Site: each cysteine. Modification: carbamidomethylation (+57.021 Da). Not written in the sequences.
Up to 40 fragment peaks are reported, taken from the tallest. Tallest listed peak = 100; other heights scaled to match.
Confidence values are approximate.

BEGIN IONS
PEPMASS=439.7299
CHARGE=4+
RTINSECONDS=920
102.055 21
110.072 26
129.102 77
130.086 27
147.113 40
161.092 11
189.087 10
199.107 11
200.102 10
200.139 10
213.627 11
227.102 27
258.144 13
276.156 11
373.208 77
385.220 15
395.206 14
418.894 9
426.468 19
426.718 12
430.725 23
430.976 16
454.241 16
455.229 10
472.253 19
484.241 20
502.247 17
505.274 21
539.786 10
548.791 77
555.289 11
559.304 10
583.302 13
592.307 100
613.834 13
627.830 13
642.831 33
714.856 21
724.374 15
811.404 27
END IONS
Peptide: KAQGSTSSTRLHEPEK (confidence 0.99)
Modifications: none | Chemical formula: C72H122N24O27 | Monoisotopic mass: 1754.8911 Da | Intensity explained: 85% | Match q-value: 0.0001 | Source protein: Tyrosine-protein phosphatase non-receptor type substrate 1 (SIRPA, P78324) | Measured neutral mass: 1754.890 Da | Order not shown by the fragments: K1-A2, T9-L11
Peaks accounted for:
- 102.06: E immonium
- 110.07: H immonium
- 129.10: y1-H2O
- 130.09: y1-NH3
- 147.11: y1
- 161.09: internal ST-CO
- 189.09: internal ST
- 199.11: internal EP-CO
- 200.10: internal AQ
- 200.14: b2
- 227.10: internal EP
- 258.14: y2-H2O
- 276.16: y2
- 373.21: y3
- 385.22: b4
- 395.21: y10+++
- 418.89: b12+++
- 454.24: b5-H2O
- 455.23: b5-NH3
- 472.25: b5
- 484.24: y4-H2O
- 502.25: y4
- 505.27: y8++
- 539.79: y9-H2O++
- 548.79: y9++
- 555.29: b6-H2O
- 559.30: b11++
- 583.30: y10-H2O++
- 592.31: y10++
- 627.83: b12++
- 642.83: y11++
- 714.86: y13++

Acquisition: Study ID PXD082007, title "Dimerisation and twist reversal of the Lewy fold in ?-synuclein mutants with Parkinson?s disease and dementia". The sample comes from Homo sapiens. Experimental condition: material: brain; extract: sarkosyl-insoluble fraction; method: label-free LC-MS/MS, Q Exactive Plus. The enzyme used for digestion was trypsin. Fragmentation mode: HCD.